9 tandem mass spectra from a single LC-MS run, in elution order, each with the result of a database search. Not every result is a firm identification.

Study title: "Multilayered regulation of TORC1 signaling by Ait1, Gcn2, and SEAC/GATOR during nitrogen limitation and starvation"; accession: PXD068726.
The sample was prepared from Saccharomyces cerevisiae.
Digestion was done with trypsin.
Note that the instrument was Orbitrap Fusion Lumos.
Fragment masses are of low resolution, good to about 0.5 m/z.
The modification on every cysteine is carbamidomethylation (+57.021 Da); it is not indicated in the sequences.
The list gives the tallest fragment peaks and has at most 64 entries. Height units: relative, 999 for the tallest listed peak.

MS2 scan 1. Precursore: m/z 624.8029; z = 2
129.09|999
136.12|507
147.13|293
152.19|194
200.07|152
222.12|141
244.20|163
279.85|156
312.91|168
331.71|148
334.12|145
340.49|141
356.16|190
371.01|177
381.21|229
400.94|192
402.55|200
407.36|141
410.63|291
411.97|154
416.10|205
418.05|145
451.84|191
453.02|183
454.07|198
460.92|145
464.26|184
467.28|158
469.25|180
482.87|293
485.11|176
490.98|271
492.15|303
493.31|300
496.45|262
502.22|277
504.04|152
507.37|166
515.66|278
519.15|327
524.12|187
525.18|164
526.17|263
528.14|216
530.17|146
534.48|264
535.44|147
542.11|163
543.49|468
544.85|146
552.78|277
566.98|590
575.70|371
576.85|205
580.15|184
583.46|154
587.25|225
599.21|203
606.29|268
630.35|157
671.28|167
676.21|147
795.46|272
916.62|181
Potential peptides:
#1 KASS[Phospho]PSSLTYK [leaning, 65%]
#2 KAS[Phospho]SPSSLTYK [doubtful, 30%]
These differ only in where the modification sits.
Identified fragments for the first candidate:
y1-18	129.09
imm. Y	136.12
p-98^2	575.70
y1	147.13
y7	795.46
b4	454.07
b4-98	356.16
y4	524.12
b2	200.07

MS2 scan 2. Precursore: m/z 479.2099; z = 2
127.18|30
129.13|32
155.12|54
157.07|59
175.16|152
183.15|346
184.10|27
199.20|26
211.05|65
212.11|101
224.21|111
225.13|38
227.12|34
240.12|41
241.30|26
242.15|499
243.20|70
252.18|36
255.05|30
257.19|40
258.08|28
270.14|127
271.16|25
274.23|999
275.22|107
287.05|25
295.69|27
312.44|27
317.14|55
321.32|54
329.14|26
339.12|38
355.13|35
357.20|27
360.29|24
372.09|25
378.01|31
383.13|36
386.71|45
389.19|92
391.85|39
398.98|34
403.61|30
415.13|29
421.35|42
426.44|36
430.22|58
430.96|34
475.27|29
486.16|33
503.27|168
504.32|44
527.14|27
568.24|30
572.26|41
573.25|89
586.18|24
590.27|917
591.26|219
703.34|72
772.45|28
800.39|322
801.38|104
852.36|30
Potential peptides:
#1 SS[Phospho]LSNDVR [fairly confident, 85%]
#2 S[Phospho]SLSNDVR [doubtful, 15%]
These differ only in where the modification sits.
Identified fragments for the first candidate:
y2	274.23
y5	590.27
y5+i	591.26
y4	503.27
y1	175.16
b3-98	270.14
y3	389.19
y5-17	573.25
y6	703.34
y4+i	504.32
y5-18	572.26
y2-17	257.19
a2	227.12
y7-18	852.36
b2	255.05
y7-98	772.45
b4-98	357.20
b6-98	586.18

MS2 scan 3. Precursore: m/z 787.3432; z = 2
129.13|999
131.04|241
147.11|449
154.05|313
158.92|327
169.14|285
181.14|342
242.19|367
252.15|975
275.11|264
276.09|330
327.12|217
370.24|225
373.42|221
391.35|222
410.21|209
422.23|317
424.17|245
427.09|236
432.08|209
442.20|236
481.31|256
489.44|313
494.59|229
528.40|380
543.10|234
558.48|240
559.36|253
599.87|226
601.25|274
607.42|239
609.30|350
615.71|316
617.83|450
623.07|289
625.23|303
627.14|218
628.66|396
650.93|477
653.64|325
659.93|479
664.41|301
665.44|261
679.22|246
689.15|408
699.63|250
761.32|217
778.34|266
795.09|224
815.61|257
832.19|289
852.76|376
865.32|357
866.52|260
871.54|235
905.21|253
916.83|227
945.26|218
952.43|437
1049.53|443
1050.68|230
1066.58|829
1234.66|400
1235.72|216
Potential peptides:
#1 SAT[Phospho]PANSSNGANFQK [leaning, 80%]
#2 S[Phospho]ATPANSSNGANFQK [doubtful, 15%]
These differ only in where the modification sits.
Identified fragments for the first candidate:
y1-18	129.13
y10	1066.58
y12^2	617.83
y1	147.11
y9	952.43
y12	1234.66
b3-98	242.19
y8	865.32
b2	158.92
y3	422.23
y6	664.41
y2	275.11
a2	131.04
y5	607.42
y7-17	761.32
y12+i	1235.72
b5-98	410.21

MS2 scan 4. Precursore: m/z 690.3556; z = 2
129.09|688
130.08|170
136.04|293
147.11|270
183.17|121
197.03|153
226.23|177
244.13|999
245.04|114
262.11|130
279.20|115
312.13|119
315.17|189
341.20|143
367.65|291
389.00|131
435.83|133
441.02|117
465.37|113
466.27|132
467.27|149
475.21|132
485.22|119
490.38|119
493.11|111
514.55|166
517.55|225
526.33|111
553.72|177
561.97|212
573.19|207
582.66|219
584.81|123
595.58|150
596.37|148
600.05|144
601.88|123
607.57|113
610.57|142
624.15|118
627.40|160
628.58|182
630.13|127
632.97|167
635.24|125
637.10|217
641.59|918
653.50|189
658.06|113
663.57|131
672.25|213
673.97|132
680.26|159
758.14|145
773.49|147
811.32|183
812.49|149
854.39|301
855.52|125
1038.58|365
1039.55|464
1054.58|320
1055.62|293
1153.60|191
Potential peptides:
#1 KVLS[Phospho]SNGGEIAPK [leaning, 80%]
#2 KVLSS[Phospho]NGGEIAPK [doubtful, 20%]
These differ only in where the modification sits.
Identified fragments for the first candidate:
y2	244.13
p-98^2	641.59
y1-18	129.09
y10	1039.55
b11-98	1038.58
y11-98	1054.58
b9-98	854.39
y1	147.11
y12-98	1153.60
y3	315.17
y2-18	226.23
b3	341.20
b9-98+i	855.52

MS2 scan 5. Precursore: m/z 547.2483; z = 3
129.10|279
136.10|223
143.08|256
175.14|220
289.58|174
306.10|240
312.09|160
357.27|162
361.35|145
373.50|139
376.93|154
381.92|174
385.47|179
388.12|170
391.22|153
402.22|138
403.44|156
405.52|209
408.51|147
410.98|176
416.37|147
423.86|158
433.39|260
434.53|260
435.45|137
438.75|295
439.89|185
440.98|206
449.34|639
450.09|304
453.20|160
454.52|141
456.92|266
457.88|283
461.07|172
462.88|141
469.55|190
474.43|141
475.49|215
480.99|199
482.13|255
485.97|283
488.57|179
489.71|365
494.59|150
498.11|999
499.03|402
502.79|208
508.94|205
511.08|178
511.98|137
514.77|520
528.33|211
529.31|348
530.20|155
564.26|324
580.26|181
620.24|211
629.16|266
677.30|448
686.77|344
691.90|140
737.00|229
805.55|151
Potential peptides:
#1 S[Phospho]TDNSHLKLEEMR [leaning, 65%]
#2 ST[Phospho]DNSHLKLEEMR [doubtful, 25%]
#3 STDNS[Phospho]HLKLEEMR [doubtful, 10%]
These differ only in where the modification sits.
Identified fragments for the first candidate:
b4	498.11
p-98^3	514.77
y5	677.30
b4+i	499.03
b9-98^2	489.71
y11^2	686.77
y4	564.26
b8-98^2	433.39
b8^2	482.13
y2	306.10
y12^2	737.00
y1	175.14
y8^2	528.33
y6^2	403.44

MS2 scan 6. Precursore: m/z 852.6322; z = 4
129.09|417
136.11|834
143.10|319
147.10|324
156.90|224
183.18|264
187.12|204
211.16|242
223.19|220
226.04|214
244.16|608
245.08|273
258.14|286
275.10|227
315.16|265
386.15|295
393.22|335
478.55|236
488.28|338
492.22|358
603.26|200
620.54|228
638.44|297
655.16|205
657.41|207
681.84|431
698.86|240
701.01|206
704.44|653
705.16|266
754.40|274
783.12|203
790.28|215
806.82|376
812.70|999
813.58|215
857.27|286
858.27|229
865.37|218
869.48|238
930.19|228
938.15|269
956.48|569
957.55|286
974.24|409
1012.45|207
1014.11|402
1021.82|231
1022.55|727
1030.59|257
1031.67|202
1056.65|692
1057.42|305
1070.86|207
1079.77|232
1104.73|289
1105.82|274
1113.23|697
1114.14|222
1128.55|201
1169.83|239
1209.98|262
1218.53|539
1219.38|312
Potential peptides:
#1 AADQADESSPLLS[Phospho]PSNSNHPSEHPQQDLNNK [leaning, 65%]
#2 AADQADESSPLLSPS[Phospho]NSNHPSEHPQQDLNNK [doubtful, 10%]
#3 AADQADESSPLLSPSNSNHPS[Phospho]EHPQQDLNNK [doubtful, 10%]
These differ only in where the modification sits.
Identified fragments for the first candidate:
y21^3 or y22-98^3	812.70
y20-98^2 or y30^3	1113.23
y19-98^2 or y29-98^3	1056.65
y8	956.48
y21^2	1218.53
y18^3	681.84
y1-18	129.09
b27^3	974.24
y4	488.28
y1	147.10
b2	143.10
b4	386.15
b3	258.14
b9-18	857.27
y8+i	957.55
y21-98^2	1169.83
y18^2	1021.82
y16^2	930.19
y16^3	620.54
y5	603.26

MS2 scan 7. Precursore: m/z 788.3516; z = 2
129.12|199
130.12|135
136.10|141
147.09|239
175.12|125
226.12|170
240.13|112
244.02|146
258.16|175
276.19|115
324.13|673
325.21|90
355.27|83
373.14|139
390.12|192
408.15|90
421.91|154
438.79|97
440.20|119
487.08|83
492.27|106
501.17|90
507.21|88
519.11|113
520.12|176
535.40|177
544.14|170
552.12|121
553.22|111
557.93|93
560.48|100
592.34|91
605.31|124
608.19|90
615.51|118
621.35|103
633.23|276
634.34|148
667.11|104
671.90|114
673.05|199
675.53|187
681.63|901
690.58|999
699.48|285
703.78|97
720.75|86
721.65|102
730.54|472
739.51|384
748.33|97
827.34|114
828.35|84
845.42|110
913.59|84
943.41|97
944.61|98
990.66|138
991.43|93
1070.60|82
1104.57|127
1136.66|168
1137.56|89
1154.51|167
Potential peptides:
#1 RS[Phospho]PVIGSS[Phospho]LENEK [tentative, 50%]
#2 RS[Phospho]PVIGS[Phospho]SLENEK [tentative, 45%]
These differ only in where the modification sits.
Identified fragments for the first candidate:
b2	324.13
p-98^2	739.51
b5	633.23
y1	147.09
a1	129.12
y3	390.12
b4	520.12
b2-98	226.12
y11-98	1154.51
b5+i	634.34
y3-17	373.14
a5	605.31
y2	276.19
y4	519.11
y8-98	845.42
a4	492.27
y8	943.41
b6-98	592.34
y4-18	501.17

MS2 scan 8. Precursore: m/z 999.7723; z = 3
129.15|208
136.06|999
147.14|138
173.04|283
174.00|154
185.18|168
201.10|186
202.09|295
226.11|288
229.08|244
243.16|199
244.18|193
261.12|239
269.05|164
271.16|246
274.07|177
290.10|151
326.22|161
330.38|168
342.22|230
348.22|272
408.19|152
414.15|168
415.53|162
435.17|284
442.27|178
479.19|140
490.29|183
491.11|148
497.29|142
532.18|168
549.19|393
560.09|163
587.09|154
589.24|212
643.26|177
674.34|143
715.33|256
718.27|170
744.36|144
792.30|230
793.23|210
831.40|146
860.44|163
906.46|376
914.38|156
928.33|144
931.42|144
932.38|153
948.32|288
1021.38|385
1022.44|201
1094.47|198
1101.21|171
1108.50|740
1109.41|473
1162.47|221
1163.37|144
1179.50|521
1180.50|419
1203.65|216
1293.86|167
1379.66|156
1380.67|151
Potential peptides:
#1 NSSAFNNNVYATDGYSLASDNNENSSNK [fairly confident, 90%]
Identified fragments:
imm. Y	136.06
y10	1108.50
y11	1179.50
y10+i	1109.41
y11+i	1180.50
y5	549.19
y9	1021.38
y8	906.46
b2	202.09
b9	948.32
y4	435.17
y3	348.22
b3-18	271.16
y2	261.12
y7	792.30
y11-17	1162.47
y9+i	1022.44
b10-17 or b21-18^2	1094.47
b7-17	718.27
y5-17	532.18
y13	1379.66
y13+i	1380.67
b8-18	831.40
y11-17+i	1163.37
a5	479.19
y1	147.14

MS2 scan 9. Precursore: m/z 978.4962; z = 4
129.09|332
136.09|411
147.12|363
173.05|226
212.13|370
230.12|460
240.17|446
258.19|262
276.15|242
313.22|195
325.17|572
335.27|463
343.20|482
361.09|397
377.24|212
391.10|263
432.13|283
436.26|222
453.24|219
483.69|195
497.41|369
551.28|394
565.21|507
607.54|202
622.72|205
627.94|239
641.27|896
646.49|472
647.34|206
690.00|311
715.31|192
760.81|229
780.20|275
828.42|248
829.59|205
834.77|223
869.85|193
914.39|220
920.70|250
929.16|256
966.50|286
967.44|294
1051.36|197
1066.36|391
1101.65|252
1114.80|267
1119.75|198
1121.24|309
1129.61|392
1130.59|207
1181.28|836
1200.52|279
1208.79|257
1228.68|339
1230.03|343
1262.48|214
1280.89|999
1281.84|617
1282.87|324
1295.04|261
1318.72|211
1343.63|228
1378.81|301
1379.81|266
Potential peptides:
#1 VSAINRPNNYVDSETQTIDNMAVPNLKLS[Phospho]PTITSK [fairly confident, 95%]
Identified fragments:
y12-98	1280.89
y31^3	1181.28
y12-98+i	1281.84
b10^2	565.21
y6	646.49
y3	335.27
a3	230.12
b3-18	240.17
imm. Y	136.09
b10	1129.61
y1	147.12
b11	1228.68
y1-18	129.09
y12^2	690.00
y12	1378.81
b9	966.50
b3	258.19
b22-18^2	1208.79
a10	1101.65
y8-98	828.42
b12	1343.63
b10+i	1130.59
y6+i	647.34